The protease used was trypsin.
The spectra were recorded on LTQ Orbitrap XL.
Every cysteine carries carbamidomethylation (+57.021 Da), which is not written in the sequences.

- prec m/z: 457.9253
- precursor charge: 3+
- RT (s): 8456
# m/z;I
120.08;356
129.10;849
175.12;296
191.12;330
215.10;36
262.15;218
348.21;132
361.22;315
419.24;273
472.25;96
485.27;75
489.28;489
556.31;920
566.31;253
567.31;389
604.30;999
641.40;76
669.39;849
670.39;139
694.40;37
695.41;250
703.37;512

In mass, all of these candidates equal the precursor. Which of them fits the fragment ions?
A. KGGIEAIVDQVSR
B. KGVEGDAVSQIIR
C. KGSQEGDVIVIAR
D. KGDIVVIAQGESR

Chosen: A (KGGIEAIVDQVSR). Series b and y, matched ions: 9 for A, 1 for B, 1 for C and 2 for D.

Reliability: confident
Fragment matches:
- y1, 175.12
- int VD, 215.10
- y2, 262.15
- y3, 361.22
- y4-NH3, 472.25
- b5, 485.27
- y4, 489.28
- b6, 556.31
- y5, 604.30
- a7, 641.40
- b7, 669.39
- y6, 703.37